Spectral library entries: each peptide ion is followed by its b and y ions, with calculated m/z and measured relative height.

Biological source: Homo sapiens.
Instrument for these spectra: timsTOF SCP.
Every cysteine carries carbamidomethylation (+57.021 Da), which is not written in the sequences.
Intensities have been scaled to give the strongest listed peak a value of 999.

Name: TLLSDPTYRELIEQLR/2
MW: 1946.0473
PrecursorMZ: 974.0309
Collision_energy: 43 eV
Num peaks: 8
288.203 808 y2
416.262 309 y3
545.304 826 y4
627.335 518 b6
658.388 999 y5
771.472 82 y6
891.446 409 b8
1532.807 227 y12

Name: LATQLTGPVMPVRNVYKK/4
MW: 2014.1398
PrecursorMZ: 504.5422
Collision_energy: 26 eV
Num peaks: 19
275.208 460 y2
286.176 183 b3
414.235 431 b4
438.271 147 y3
453.780 359 y7++
502.306 945 y8++
527.319 474 b5
537.340 298 y4
567.826 999 y9++
617.360 744 y10++
628.366 187 b6
665.887 701 y11++
685.388 345 b7
694.398 589 y12++
744.921 589 y13++
801.463 464 y14++
865.493 323 y15++
951.535 32 y17++
1003.605 478 y8

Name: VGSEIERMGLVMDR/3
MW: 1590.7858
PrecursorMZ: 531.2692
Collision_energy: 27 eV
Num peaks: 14
421.186 228 y3
480.234 476 b9++
486.256 212 b5
489.255 72 y8++
520.255 412 y4
553.776 468 y9++
610.318 999 y10++
615.298 240 b6
633.339 264 y5
674.839 791 y11++
690.360 352 y6
718.355 607 y12++
746.866 815 y13++
821.401 444 y7

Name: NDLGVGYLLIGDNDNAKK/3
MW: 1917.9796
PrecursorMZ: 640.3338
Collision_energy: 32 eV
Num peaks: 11
400.183 473 b4
556.273 661 b6
689.358 278 y6
710.875 984 y13++
788.920 503 y15++
804.385 999 y7
845.462 631 y16++
861.406 789 y8
974.490 338 y9
1087.574 548 y10
1200.658 436 y11

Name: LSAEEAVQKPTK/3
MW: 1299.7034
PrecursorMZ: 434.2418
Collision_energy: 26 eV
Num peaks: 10
272.160 385 b3
386.240 225 y7++
527.282 270 b10++
550.801 362 y10++
577.806 570 b11++
594.317 424 y11++
601.283 911 b6
601.367 283 y5
700.351 999 b7
700.435 416 y6

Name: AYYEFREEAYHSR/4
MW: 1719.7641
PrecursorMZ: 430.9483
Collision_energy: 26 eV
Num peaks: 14
262.151 668 y2
281.640 851 y4++
398.171 650 b3
399.210 721 y3
524.252 999 y8++
562.273 798 y4
580.256 674 b9++
597.786 910 y9++
633.310 414 y5
662.307 491 y10++
743.839 692 y11++
762.353 431 y6
830.383 390 b6
891.396 372 y7

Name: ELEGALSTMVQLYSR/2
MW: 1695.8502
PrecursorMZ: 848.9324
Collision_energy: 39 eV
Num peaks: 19
243.134 582 b2
262.151 882 y2
372.177 689 b3
425.214 504 y3
500.235 951 b5
538.298 824 y4
613.319 699 b6
666.357 795 y5
700.351 601 b7
765.425 999 y6
896.466 359 y7
932.439 854 b9
997.514 485 y8
1031.508 340 b10
1084.546 504 y9
1159.566 330 b11
1197.630 737 y10
1272.650 97 b12
1325.688 466 y12